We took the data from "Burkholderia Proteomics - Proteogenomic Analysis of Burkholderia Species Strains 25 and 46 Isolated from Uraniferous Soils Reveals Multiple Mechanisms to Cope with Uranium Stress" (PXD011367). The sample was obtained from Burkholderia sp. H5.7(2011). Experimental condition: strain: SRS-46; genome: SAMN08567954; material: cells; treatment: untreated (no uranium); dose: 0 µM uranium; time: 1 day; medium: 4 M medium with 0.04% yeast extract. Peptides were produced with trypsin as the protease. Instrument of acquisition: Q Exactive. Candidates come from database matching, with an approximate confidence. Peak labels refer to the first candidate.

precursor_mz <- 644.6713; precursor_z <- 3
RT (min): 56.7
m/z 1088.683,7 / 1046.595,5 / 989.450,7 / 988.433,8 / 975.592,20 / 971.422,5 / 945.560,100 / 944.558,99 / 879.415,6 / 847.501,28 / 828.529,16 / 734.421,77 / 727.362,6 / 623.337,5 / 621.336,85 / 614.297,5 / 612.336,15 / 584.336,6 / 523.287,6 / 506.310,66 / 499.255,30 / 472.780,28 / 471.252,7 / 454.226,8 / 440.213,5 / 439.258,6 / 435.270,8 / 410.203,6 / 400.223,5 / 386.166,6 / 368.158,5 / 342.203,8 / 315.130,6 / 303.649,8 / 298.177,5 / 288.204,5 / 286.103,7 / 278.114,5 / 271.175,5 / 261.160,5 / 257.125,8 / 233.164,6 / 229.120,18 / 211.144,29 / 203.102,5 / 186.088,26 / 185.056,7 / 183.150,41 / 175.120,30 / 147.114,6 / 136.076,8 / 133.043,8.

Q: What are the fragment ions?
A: 175.120 [y1 +R]; 288.204 [y2 +L]; 435.270 [y3 +F]; 506.310 [y4 +A]; 621.336 [y5 +D]; 734.421 [y6 +L]; 847.501 [y7 +L]; 944.558 [y8 +P]; 472.780 [y8++]; 186.088 [b3 +AGG]; 257.125 [b4 +A]; 386.166 [b5 +E]; 499.255 [b6 +L]; 612.336 [b7 +L]; 727.362 [b8 +D]; 988.433 [b10 +C(cam)T]; 271.175 [y2-NH3]; 368.158 [b5-H2O]; 183.150 [int. PL-CO]; 211.144 [int. PL]; 229.120 [int. LD]; 233.164 [int. FL-CO]; 261.160 [int. FL]; 315.130 [int. GGAE]; 342.203 [int. LLD]; 439.258 [int. PLLD]; 133.043 [Imm-C(cam)]; 945.560 [y8 M+1]

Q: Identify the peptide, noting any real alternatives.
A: AGGAELLDC(cam)TPLLDAFLR
Match confidence: 99%